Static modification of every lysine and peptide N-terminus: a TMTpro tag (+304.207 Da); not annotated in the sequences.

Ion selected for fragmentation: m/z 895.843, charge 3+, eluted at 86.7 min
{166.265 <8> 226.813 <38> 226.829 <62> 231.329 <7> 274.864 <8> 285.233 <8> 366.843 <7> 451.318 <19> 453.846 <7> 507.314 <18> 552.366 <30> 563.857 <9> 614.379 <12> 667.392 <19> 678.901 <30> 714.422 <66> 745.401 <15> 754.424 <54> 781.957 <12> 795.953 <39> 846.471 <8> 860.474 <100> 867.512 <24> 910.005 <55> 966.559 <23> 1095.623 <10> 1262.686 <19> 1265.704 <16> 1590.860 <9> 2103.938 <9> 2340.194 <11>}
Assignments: y1 at 451.318, b3++ at 507.314, y2 at 552.366, b4++ at 563.857, b5++ at 614.379, y3 at 667.392, b6++ at 678.901, b7++ at 714.422, y4 at 754.424, b8++ at 795.953, b9++ at 860.474, y5 at 867.512, b10++ at 910.005, y7 at 1095.623
Best candidate: FKEITEAYEVLSDTK, 99%
Modified residues: only the fixed ones
Formula: C104[13C]21H200N20[15N]6O37
Calculated mass: 2684.5094 Da
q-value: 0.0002
Protein's organism: Bdellovibrio bacteriovorus
Precursor neutral mass: 2684.507 Da
Stretches of unproven order: F1-E3

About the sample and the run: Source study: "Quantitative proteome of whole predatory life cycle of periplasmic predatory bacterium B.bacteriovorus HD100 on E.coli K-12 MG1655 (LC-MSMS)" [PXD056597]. Origin (species): Bdellovibrio bacteriovorus HD100. The study measures the proteome of the predatory bacterium Bdellovibrio bacteriovorus HD100 across its whole predatory life cycle on Escherichia coli K-12 MG1655 prey, sampling from 15 min to 7 h after mixing, plus attack-phase predator and prey-only controls. Each biological replicate (five in total) was TMTpro 18-plex labelled with a pooled reference, then fractionated at high pH before LC-MS/MS. The sample: strain: HD100 and K-12 MG1655; material: cell pellet; genotype: wild type; medium: Ca/HEPES buffer. Digest: trypsin. Instrument used: Orbitrap Fusion Lumos.